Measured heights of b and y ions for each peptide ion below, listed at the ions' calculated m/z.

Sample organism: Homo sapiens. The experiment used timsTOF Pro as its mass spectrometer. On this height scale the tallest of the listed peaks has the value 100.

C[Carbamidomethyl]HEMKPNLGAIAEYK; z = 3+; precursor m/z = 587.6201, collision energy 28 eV
298.097 88 b2
310.176 50 y2
427.139 31 b3
439.219 26 y3
449.189 11 b7++
505.731 79 b8++
510.256 60 y4
534.242 89 b9++
538.293 23 y10++
558.180 63 b4
569.760 48 b10++
623.340 43 y5
626.302 89 b11++
661.821 100 b12++
667.860 23 y12++
686.275 48 b5
694.377 33 y6
726.342 36 b13++
732.382 65 y13++
751.398 31 y7
783.328 52 b6
864.483 26 y8
897.371 11 b7
978.525 11 y9
1075.578 11 y10
1251.597 22 b11

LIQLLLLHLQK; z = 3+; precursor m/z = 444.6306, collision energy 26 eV
355.234 100 b3
388.255 23 y3
525.314 27 y4
638.398 11 y5
751.482 12 y6
977.651 24 y8

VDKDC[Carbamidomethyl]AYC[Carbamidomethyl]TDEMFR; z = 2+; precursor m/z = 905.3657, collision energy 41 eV
322.187 26 y2
343.198 93 b3
453.228 33 y3
458.225 28 b4
582.270 51 y4
618.255 27 b5
689.292 100 b6
697.297 24 y5
798.345 62 y6
852.356 10 b7
958.376 23 y7
1012.386 22 b8
1121.439 10 y8
1192.476 22 y9
1352.507 21 y10
1357.504 42 b11
1467.534 22 y11

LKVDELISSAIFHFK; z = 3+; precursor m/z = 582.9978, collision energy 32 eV
242.186 15 b2
294.181 16 y2
341.255 23 b3
381.719 21 y6++
406.250 13 b7++
425.235 28 y7++
431.240 100 y3
449.766 14 b8++
456.282 6 b4
468.751 32 y8++
525.293 7 y9++
578.309 35 y4
581.835 11 y10++
585.324 44 b5
585.342 15 b11++
691.393 24 y5
698.408 47 b6
727.406 3 b13++
762.430 17 y6
811.492 15 b7
817.451 3 y14++
849.462 23 y7
898.524 7 b8
936.494 50 y8
1049.578 17 y9
1056.594 10 b10
1162.662 7 y10

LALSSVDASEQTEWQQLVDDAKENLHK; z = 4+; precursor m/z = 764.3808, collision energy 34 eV
284.172 34 y2
298.213 59 b3
385.245 29 b4
535.267 51 y9++
571.345 47 b6
640.341 53 y5
641.344 54 y11++
686.372 11 b7
705.373 92 y12++
769.402 28 y13++
862.442 100 y14++
954.500 38 y8
973.484 29 b10
977.487 38 y16++
1041.516 71 y17++
1069.527 28 y9
1242.585 13 y21++

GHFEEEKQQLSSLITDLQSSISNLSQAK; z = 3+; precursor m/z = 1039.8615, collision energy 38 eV
218.150 33 y2
342.156 62 b3
346.208 62 y3
433.241 42 y4
546.325 14 y5
581.807 100 y11++
613.794 15 b10++
700.826 28 b12++
747.400 32 y7
757.368 49 b13++
813.910 82 b14++
859.470 71 y16++
860.484 13 y8
864.434 60 b15++
902.986 40 y17++
921.947 33 b16++
947.516 71 y9
978.489 63 b17++
1034.548 13 y10
1042.518 73 b18++
1067.073 14 y20++
1086.034 58 b19++
1162.606 13 y11
1186.092 73 b21++
1229.608 41 b22++
1275.690 28 y12
1343.172 41 b24++
1386.688 62 b25++
1390.717 15 y13
1486.236 27 b27++
1491.765 17 y14

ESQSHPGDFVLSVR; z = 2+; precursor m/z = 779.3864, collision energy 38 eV
345.140 50 b3
432.173 39 b4
474.303 80 y4
569.231 100 b5
573.372 35 y5
720.440 50 y6
838.333 29 b8
892.489 21 y8
985.401 8 b9
989.541 78 y9
1084.469 19 b10
1126.600 20 y10
1197.553 20 b11
1213.632 17 y11

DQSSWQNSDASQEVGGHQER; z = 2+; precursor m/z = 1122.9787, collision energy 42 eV
304.162 100 y2
432.220 48 y3
569.279 30 y4
683.322 73 y6
732.295 21 b6
782.390 26 y7
1039.492 29 y9
1048.397 22 b9
1119.434 11 b10
1126.524 29 y10
1197.561 23 y11
1312.588 11 y12
1334.524 54 b12

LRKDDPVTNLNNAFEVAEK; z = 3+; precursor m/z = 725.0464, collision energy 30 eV
270.192 31 b2
347.193 25 y3
398.287 36 b3
412.735 25 b7++
446.261 15 y4
463.259 20 b8++
511.251 18 y9++
513.314 24 b4
520.280 14 b9++
575.304 33 y5
576.822 31 b10++
624.815 61 y11++
628.341 49 b5
633.844 11 b11++
675.338 59 y12++
690.865 23 b12++
722.372 19 y6
725.394 100 b6
726.384 89 b13++
773.399 39 y14++
793.409 33 y7
799.918 32 b14++
824.462 14 b7
864.439 14 b15++
907.452 22 y8
913.973 48 b16++
1014.013 6 b18++
1021.495 20 y9
1134.579 20 y10
1152.637 17 b10
1248.622 22 y11
1349.670 12 y12

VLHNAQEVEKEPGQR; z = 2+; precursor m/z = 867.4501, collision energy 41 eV
350.219 40 b3
457.252 100 y4
464.262 9 b4
535.299 22 b5
586.294 35 y5
663.357 25 b6
714.389 55 y6
792.400 8 b7
843.432 47 y7
891.468 18 b8
942.500 29 y8
1071.543 9 y9
1148.606 17 b10
1199.601 49 y10
1270.639 50 y11
1277.648 8 b11
1384.682 18 y12

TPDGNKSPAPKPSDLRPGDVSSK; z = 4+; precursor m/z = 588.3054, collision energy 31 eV
321.177 15 y3
345.177 17 y7++
420.245 36 y4
434.712 14 b9++
479.769 99 y9++
483.238 40 b10++
485.199 31 b5
547.285 55 b11++
580.799 30 y11++
592.294 18 y6
613.294 9 b6
629.325 100 y12++
689.346 69 y7
693.373 34 y13++
696.841 35 b14++
700.326 19 b7
741.899 29 y14++
777.418 42 y15++
825.944 18 y16++
868.416 35 b9
869.460 7 y17++
933.508 27 y18++
958.532 36 y9
965.469 7 b10
1093.564 16 b11
1160.591 17 y11
1257.643 16 y12

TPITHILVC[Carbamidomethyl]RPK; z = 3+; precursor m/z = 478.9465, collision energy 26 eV
244.166 29 y2
330.187 11 y5++
332.195 12 b6++
388.737 15 b7++
400.267 21 y3
413.239 40 b4
511.800 29 y8++
550.298 28 b5
560.297 23 y4
562.324 42 y9++
618.866 55 y10++
659.366 41 y5
663.382 12 b6
667.392 34 y11++
772.450 100 y6
885.534 26 y7

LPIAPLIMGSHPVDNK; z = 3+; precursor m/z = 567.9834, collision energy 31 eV
211.144 38 b2
261.156 71 y2
324.228 19 b3
376.183 49 y3
395.265 92 b4
475.251 9 y4
492.318 10 b5
492.732 27 y9++
549.274 33 y10++
572.304 100 y5
605.816 12 y11++
654.342 34 y12++
689.861 38 y13++
709.363 17 y6
778.419 18 b15++
796.395 43 y7
853.416 22 y8
984.457 36 y9
1097.541 21 y10